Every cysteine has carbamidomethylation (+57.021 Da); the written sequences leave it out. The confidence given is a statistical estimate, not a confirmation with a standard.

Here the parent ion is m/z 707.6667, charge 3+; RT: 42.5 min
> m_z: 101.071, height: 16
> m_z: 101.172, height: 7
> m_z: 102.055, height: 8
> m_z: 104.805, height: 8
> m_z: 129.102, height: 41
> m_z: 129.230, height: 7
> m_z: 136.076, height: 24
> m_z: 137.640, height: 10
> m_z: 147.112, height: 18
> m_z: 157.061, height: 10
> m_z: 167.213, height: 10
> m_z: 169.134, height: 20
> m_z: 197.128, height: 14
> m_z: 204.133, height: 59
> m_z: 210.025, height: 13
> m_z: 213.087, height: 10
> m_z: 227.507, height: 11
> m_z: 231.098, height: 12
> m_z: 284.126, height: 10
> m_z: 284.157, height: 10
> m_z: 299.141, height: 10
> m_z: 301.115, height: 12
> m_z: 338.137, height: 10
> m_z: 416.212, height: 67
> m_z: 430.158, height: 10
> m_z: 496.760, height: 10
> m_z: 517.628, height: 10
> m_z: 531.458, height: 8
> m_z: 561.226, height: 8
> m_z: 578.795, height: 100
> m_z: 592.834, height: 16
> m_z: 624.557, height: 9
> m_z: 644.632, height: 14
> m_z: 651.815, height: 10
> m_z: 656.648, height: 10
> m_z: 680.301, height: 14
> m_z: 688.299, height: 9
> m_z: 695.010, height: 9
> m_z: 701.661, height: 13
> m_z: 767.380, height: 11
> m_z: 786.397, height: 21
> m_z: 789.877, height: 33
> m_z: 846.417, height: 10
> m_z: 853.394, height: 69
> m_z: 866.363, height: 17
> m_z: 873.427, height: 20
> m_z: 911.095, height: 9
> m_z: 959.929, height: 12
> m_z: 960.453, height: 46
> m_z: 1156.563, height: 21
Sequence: GDQELHGEPTRIQEDPN[Deamidated]GK - fairly confident, 90%
PTMs: deamidation on N17 | Calculated monoisotopic mass: 2119.9770 Da | Matched intensity: 42% | Backbone bonds with an ion: 8 of 18 | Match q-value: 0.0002 | Protein: Cell adhesion molecule 3 (CADM3, Q8N126) | Position in protein: 168-186 | Taxon: Homo sapiens
Labelled peaks:
immonium Q	101.071
immonium E	102.055
y1-H2O	129.102
y1	147.112
y2	204.133
int. GEP	284.126
b3	301.115
y4	416.212
b4	430.158
b6	680.301
p-H2O 3+	701.661
y14 2+	789.877
y15 2+	846.417
b15 2+	853.394
b8	866.363

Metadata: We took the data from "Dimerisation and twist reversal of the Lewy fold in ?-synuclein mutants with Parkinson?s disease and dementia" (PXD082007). Organism(s): Homo sapiens. Sample conditions: material: brain; extract: sarkosyl-insoluble fraction; method: label-free LC-MS/MS, Q Exactive Plus. Peptides were generated by digestion with trypsin. MS2 fragmentation method: HCD.